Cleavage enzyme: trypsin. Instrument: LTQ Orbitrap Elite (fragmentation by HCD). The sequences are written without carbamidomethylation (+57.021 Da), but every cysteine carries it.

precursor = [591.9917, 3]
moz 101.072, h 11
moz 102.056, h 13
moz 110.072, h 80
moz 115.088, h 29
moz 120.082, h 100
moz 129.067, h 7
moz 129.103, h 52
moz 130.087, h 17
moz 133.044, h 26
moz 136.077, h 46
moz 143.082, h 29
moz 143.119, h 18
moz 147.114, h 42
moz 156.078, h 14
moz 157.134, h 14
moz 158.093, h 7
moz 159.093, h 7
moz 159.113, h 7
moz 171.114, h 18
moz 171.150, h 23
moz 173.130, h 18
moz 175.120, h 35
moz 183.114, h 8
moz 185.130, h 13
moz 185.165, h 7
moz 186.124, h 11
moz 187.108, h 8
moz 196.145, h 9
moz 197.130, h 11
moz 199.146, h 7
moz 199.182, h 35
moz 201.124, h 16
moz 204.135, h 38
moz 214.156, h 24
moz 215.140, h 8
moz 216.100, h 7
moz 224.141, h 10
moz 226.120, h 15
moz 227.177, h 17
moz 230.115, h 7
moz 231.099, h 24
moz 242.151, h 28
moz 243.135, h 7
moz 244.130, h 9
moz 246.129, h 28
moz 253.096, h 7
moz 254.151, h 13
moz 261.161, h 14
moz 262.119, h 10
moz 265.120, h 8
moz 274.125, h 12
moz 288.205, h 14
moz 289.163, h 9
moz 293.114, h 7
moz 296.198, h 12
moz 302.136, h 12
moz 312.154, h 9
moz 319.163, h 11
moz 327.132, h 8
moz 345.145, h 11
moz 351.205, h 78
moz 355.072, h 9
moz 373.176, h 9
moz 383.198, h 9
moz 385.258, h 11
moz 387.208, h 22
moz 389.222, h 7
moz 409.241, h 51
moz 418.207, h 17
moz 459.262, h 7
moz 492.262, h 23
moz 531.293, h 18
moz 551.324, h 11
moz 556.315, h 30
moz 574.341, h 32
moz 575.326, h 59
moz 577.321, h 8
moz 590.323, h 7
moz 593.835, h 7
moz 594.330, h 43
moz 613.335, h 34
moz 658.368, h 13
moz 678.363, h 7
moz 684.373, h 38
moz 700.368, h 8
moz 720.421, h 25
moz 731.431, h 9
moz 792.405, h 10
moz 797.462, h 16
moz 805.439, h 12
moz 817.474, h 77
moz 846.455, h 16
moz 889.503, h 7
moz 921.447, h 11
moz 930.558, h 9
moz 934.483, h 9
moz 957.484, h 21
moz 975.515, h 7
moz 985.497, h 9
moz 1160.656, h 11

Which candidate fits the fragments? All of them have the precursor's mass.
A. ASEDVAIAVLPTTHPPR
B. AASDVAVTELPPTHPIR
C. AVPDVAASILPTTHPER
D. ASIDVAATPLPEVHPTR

Candidate B. Matched b and y ions by option: 2 for A, 11 for B, 3 for C and 1 for D.

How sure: very strong, 99%
Fragment matches: 102.056 E immonium; 110.072 H immonium; 115.088 a2; 143.082 b2; 158.093 y1-NH3; 175.120 y1; 230.115 b3; 288.205 y2; 302.136 internal-SDV; 327.132 b4-H2O; 345.145 b4; 373.176 internal-ASDV; 385.258 y3; 409.241 y7²⁺; 720.421 y6; 817.474 y7; 930.558 y8; 1160.656 y10
Probably mixed in: ILCLAGPPGTGK [z=2] - 147.114 y1; 204.135 y2; 227.177 b2; 387.208 b3; 459.262 y5; 556.315 y6; 613.335 y7; 684.373 y8; 797.462 y9; 957.484 y10